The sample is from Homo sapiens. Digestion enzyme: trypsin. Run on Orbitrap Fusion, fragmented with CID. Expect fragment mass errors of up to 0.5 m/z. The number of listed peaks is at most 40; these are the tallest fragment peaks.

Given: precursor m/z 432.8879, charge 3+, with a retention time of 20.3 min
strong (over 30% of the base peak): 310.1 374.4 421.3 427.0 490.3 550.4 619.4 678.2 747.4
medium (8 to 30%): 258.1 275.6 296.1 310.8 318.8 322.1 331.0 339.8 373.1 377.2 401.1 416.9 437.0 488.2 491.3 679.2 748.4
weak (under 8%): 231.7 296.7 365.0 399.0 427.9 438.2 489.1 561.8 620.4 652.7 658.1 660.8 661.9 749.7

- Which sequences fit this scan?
  (tmt)-M(ox)LEQLDM(ox)R
How sure: secure

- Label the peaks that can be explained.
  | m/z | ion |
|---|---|
| 275.6 | y4++ |
| 322.1 | y2 |
| 339.8 | y5++ |
| 374.4 | b4++ |
| 377.2 | b1 |
| 427.0 | precursor-H2O+++ |
| 488.2 | b6++ |
| 490.3 | b2 |
| 491.3 | b2 13C |
| 561.8 | b7++ |
| 619.4 | b3 |
| 620.4 | b3 13C |
| 678.2 | y5 |
| 679.2 | y5 13C |
| 747.4 | b4 |
| 748.4 | b4 13C |

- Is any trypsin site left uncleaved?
  Zero.

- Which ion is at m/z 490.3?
  Ion b2 is the peak at m/z 490.3: the first 2 residues (ML), charge 1+.

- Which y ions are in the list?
  y2, y4 and y5.

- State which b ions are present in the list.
  b1, b2, b3, b4, b6 and b7.